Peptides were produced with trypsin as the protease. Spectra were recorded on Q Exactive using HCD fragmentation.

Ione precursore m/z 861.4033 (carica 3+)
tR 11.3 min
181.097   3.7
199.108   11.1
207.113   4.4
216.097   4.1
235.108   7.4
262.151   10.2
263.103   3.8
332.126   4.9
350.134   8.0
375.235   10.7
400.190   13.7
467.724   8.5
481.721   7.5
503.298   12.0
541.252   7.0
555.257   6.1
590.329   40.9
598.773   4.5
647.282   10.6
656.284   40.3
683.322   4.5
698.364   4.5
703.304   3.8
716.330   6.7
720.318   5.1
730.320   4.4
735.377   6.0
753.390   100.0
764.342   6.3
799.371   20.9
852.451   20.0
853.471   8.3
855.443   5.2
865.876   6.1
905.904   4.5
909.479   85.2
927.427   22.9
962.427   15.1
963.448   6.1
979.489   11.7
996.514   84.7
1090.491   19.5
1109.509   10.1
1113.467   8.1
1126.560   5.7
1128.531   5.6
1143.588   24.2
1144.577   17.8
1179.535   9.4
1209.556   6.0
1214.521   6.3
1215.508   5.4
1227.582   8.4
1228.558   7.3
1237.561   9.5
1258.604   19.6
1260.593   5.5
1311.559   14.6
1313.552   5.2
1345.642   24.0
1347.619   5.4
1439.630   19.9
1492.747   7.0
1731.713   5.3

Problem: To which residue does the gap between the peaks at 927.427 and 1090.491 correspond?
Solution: Gap of 163.064 observed, consistent with residue mass 163.063 for tyrosine (Y).

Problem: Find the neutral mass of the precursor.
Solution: 2581.188 Da; that is (m/z − 1.00728) times 3.

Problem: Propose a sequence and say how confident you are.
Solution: {"GAPTSQRNDYFSDFSGVYSQISR": "confident, 99%"}

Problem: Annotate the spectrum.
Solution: y2 = 262.15, y3 = 375.24, y4 = 503.30, y5 = 590.33, y6 = 753.39, y7 = 852.45, y8 = 909.48, y9 = 996.51, y10 = 1143.59, y11 = 1258.60, y12 = 1345.64, y19++ = 1128.53, y21++ = 1227.58, b7 = 698.36, b9 = 927.43, b10 = 1090.49, b11 = 1237.56, b13 = 1439.63, b13++ = 720.32, b16++ = 865.88, y6-H2O = 735.38, y9-NH3 = 979.49, y10-NH3 = 1126.56, int PT-H2O = 181.10, int PT = 199.11, int FS-CO = 207.11, int SQ = 216.10, int FS = 235.11, int DF = 263.10, int FSD-H2O = 332.13, int FSD = 350.13

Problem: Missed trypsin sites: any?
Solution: 1, after R7.